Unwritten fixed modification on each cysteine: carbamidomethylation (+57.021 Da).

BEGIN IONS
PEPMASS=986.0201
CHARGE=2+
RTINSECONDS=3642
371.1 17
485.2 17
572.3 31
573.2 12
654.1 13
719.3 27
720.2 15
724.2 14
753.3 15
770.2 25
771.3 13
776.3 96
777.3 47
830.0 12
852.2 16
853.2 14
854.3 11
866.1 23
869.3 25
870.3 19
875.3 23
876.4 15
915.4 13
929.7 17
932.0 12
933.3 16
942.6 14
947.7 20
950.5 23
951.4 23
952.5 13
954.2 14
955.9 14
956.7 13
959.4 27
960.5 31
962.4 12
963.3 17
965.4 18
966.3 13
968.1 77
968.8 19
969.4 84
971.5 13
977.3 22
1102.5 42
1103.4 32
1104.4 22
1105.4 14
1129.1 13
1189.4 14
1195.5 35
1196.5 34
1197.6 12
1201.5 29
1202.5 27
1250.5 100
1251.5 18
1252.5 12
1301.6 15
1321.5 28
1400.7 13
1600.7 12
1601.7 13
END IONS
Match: AAVEGNEVVLNVGFSNPVR
Assignment confidence: 99%
Theoretical neutral mass: 1970.0221 Da | Precursor error: +1.8 ppm | Matched intensity: 42% | Backbone bonds with an ion: 8 of 18 | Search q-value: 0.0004 | Precursor neutral mass: 1970.026 Da
Fragment assignments: 371.1 -> b4 or y3, 485.2 -> y4, 572.3 -> y5, 573.2 -> y5 iso1, 654.1 -> b7-NH3, 719.3 -> y6, 720.2 -> y6 iso1, 753.3 -> b8-NH3, 770.2 -> b8, 771.3 -> b8 iso1, 776.3 -> y7, 777.3 -> y7 iso1, 852.2 -> b9-NH3, 869.3 -> b9, 875.3 -> y8, 876.4 -> y8 iso1, 950.5 -> y18^2+, 965.4 -> b10-NH3, 966.3 -> b10-NH3 iso1, 1102.5 -> y10, 1103.4 -> y10 iso1, 1195.5 -> b12, 1201.5 -> y11, 1202.5 -> y11 iso1, 1600.7 -> y15 or b16

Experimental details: Enzyme used for proteolysis: trypsin. The data were collected using CID fragmentation. Low-resolution MS/MS; allow 0.5 m/z on fragment masses.